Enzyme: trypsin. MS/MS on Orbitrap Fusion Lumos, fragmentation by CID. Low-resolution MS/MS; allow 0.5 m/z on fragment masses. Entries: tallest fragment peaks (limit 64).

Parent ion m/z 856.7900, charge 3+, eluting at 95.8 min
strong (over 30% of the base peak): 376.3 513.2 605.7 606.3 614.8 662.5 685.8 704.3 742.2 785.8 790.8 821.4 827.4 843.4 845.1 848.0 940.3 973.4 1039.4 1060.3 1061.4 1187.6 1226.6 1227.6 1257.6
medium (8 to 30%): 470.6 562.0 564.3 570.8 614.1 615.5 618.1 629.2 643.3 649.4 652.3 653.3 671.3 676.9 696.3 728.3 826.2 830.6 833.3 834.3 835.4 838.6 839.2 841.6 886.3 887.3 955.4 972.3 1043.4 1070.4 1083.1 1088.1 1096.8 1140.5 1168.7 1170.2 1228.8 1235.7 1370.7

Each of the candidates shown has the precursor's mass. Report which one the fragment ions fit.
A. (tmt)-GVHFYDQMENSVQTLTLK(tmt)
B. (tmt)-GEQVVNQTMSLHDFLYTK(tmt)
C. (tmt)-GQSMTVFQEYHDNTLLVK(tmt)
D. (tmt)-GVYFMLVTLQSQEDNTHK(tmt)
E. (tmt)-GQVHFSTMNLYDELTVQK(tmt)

D ((tmt)-GVYFMLVTLQSQEDNTHK(tmt)). b and y ions that find a matching peak: 3 for A, 6 for B, 5 for C, 13 for D and 5 for E.

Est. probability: 0.99
Peaks accounted for: 376.3 is y1+ | 513.2 is y2+ | 614.1 is y3+ | 728.3 is y4+ | 843.4 is y5+ | 972.3 is y6+ | 1187.6 is y8+ | 696.3 is b4+ | 827.4 is b5+ | 940.3 is b6+ | 1039.4 is b7+ | 1140.5 is b8+ | 1096.8 is b17++ | 955.4 is y6-NH3+ | 649.4 is y9-H2O++ | 1083.1 is y16-H2O++ | 1088.1 is b17-H2O++